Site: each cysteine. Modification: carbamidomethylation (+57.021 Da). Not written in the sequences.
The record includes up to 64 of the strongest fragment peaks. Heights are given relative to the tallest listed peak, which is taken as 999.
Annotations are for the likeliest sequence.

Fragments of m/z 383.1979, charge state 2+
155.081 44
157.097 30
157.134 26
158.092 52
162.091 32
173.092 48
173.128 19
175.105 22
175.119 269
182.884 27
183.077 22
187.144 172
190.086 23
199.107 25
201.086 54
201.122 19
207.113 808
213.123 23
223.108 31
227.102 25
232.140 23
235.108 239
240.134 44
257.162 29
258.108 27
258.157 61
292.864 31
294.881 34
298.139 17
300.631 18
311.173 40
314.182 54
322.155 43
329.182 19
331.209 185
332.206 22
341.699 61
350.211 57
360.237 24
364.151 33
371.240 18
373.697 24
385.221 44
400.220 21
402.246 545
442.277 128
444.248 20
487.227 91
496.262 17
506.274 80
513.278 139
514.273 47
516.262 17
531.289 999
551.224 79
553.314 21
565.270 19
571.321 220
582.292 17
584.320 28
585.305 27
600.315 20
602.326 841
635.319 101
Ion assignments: int. GV at 157.10 | y1-17 at 158.09 | int. AE-28 at 173.09 | y1 at 175.12 | int. AE-18 at 183.08 | int. AE at 201.09 | a2 at 207.11 | b2 at 235.11 | y2-17 at 257.16 | int. EAG at 258.11 | y3-17 at 314.18 | y3 at 331.21 | b3 at 364.15 | y4-17 at 385.22 | y4 at 402.25 | y5-18 at 513.28 | y5 at 531.29 | y6-18 at 584.32 | y6-17 at 585.31 | y6 at 602.33
Best hit: YAEAGVR (98%)
Mods: none
Chemical formula: C33H52N10O11
Calculated mass: 764.3817 Da
Intensity explained: 70%
Cleavages seen: 5 of 6
Order not fixed by the main ion series: G5-V6

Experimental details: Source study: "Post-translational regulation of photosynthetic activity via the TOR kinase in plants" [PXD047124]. Species sampled: Nicotiana benthamiana. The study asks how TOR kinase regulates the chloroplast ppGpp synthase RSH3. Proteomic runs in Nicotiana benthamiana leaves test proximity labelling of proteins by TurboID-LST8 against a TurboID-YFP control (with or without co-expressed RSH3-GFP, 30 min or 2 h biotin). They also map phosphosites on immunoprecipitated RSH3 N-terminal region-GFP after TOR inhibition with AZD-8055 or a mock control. Conditions of this sample: material: leaf; treatment: AZD-8055 (TOR inhibitor); dose: 10 µM. Protease used: trypsin. MS2 spectra: HCD, acquired on Q Exactive.